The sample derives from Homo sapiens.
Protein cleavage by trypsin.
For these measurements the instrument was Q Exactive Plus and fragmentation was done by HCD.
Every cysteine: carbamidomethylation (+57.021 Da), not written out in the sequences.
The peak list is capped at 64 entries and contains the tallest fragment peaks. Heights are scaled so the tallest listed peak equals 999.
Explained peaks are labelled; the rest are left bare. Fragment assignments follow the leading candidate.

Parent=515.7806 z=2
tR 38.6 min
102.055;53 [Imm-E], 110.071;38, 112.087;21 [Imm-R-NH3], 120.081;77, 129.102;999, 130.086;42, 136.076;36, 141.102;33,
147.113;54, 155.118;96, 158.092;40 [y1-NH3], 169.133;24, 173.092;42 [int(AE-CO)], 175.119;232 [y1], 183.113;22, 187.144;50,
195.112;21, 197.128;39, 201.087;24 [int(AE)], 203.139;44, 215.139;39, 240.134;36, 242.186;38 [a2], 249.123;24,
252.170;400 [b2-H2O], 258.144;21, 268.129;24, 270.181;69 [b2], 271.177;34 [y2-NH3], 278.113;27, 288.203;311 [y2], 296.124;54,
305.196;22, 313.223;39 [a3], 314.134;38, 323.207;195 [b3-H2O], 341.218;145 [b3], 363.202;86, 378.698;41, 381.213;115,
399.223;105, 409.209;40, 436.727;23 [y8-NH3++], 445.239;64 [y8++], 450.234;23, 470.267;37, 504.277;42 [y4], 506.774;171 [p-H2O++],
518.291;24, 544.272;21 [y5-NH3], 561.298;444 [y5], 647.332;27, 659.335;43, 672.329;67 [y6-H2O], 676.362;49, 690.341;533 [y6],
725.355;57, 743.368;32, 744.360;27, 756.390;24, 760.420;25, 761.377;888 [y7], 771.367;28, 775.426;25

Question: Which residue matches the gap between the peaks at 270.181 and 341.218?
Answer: Peak-to-peak difference 71.037; matches alanine (A), residue mass 71.037.

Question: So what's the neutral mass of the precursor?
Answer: 1029.547 Da, from (m/z − 1.00728) × 2.

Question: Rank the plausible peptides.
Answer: (fo)-LKAEGSEIR, probable, 90%